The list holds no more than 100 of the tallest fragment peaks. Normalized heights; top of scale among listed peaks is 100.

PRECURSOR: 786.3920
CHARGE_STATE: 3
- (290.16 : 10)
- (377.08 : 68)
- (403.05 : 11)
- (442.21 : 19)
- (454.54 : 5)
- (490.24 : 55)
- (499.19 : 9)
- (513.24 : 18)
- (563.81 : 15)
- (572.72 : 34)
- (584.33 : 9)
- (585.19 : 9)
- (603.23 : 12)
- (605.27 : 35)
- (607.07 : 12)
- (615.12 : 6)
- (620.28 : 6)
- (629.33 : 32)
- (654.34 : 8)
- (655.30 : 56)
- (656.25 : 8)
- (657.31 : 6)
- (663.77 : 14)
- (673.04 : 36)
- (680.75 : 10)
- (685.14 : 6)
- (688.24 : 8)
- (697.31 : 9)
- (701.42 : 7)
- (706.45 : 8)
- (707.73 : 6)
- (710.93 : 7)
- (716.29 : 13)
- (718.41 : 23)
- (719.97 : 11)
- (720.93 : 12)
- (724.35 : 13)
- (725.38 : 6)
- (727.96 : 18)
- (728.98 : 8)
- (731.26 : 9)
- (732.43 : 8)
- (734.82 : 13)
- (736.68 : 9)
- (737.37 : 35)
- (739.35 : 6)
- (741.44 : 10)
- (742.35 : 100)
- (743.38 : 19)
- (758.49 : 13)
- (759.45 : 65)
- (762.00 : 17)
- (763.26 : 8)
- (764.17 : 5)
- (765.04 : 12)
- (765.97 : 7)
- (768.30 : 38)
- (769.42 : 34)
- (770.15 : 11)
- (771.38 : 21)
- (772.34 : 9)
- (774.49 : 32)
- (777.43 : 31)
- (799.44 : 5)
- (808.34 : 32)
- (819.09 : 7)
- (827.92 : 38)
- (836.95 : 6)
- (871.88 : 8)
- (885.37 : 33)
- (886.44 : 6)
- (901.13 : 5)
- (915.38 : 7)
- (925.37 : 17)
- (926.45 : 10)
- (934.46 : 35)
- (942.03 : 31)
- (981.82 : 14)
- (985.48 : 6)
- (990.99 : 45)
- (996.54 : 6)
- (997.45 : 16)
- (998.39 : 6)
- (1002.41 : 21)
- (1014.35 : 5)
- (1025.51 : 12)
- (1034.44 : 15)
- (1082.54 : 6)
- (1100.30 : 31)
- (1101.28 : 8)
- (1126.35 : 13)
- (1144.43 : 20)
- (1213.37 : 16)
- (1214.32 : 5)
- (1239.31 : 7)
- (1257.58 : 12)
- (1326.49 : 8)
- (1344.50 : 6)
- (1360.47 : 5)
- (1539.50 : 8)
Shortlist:
- [+229.1629]-LVAAASPSAM[+15.9949]LSQS[+79.9663]LDLSDR 0.80
- [+229.1629]-LVAAASPSAM[+15.9949]LS[+79.9663]QSLDLSDR 0.20
Taxon: Homo sapiens
Matched peaks (best match):
290.16 → y2
377.08 → y3
442.21 → b2
490.24 → y4
513.24 → b3
563.81 → b10-18^2
572.72 → b10^2
584.33 → b4
605.27 → y5
607.07 → y10^2
620.28 → b11-18^2
629.33 → b11^2
655.30 → b5
656.25 → b5 13C
663.77 → b12-18^2
673.04 → b12^2
680.75 → y11^2
710.93 → y13-98^2
716.29 → y12^2
718.41 → y6
724.35 → b6-18
725.38 → b6-18 13C
727.96 → b13-18^2
737.37 → b13^2
742.35 → b6
743.38 → b6 13C
759.45 → y14-98^2 or y13^2
771.38 → b14-98^2
799.44 → y14-18^2
808.34 → y14^2
827.92 → b15-98^2
885.37 → y7
886.44 → y7 13C
915.38 → y8-98
925.37 → b16-18^2
934.46 → b16^2
942.03 → b17-98^2
985.48 → b18-98^2
990.99 → b17^2
997.45 → b9
998.39 → b9 13C
1002.41 → y9-98
1025.51 → b18-18^2
1034.44 → b18^2
1100.30 → y9
1101.28 → y9 13C
1144.43 → b10
1213.37 → y10
1214.32 → y10 13C
1257.58 → b11
1344.50 → b12
1360.47 → y11

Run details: Sample: Homo sapiens. Recorded for this sample: material: liver biopsy; clinical group: chronic hepatitis C virus infection; treatment: before and after direct-acting antiviral therapy mixed in TMT plex. Mass spectrometer used: Orbitrap Fusion. Expect fragment mass errors of up to 0.5 m/z.